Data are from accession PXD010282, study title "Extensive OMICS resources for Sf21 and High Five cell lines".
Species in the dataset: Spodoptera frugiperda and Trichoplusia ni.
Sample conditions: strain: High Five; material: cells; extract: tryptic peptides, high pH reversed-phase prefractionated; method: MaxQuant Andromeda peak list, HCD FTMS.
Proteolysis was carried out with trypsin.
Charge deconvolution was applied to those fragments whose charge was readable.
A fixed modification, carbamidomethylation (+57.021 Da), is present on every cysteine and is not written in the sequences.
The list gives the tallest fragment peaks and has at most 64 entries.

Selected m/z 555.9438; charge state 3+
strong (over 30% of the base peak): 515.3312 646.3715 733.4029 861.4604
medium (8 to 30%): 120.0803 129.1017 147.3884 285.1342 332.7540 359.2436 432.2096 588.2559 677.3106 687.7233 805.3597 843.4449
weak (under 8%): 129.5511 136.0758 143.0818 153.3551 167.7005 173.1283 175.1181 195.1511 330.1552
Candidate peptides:
* FHFSSAQQSMGVIAR, probability 99%
Modifications: none | Molecular formula: C73H112N22O21S | Calculated mass: 1664.8093 Da | Cleavages seen: 9 of 14
Peaks accounted for: y1 175.1181, y3 359.2436, y5 515.3312, y6 646.3715, y7 733.4029, y8 861.4604, b2 285.1342, b3 432.2096, b6 677.3106, b7 805.3597, y8-H2O 843.4449, b5-H2O 588.2559, b6-H2O²⁺ 330.1552, imm F 120.0803